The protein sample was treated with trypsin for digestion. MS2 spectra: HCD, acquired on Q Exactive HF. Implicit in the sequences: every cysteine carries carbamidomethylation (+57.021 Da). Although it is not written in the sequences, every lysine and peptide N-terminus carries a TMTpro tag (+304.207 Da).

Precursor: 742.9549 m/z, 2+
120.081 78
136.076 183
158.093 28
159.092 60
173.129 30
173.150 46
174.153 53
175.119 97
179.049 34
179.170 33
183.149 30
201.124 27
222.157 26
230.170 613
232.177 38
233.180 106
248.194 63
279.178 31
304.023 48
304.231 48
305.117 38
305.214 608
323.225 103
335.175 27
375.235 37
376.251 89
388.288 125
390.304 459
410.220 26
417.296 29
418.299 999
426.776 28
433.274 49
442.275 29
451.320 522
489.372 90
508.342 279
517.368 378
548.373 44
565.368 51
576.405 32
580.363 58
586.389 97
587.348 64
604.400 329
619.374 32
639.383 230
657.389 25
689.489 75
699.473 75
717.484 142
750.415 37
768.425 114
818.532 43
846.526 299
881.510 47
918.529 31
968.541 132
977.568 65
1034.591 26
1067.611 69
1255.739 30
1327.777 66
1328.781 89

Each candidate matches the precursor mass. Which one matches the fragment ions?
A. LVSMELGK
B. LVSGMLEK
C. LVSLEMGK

Option C: LVSLEMGK.

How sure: secure
Ions assigned:
m/z 173.13: internal-SL-CO
m/z 201.12: internal-SL
m/z 305.21: whole tag
m/z 390.30: a1
m/z 418.30: b1
m/z 451.32: y1
m/z 489.37: a2
m/z 508.34: y2
m/z 517.37: b2
m/z 576.41: a3
m/z 586.39: b3-H2O
m/z 604.40: b3
m/z 639.38: y3
m/z 689.49: a4
m/z 699.47: b4-H2O
m/z 717.48: b4
m/z 750.42: y4-H2O
m/z 768.43: y4
m/z 818.53: a5
m/z 846.53: b5
m/z 881.51: y5
m/z 968.54: y6
m/z 977.57: b6
m/z 1034.59: b7
m/z 1067.61: y7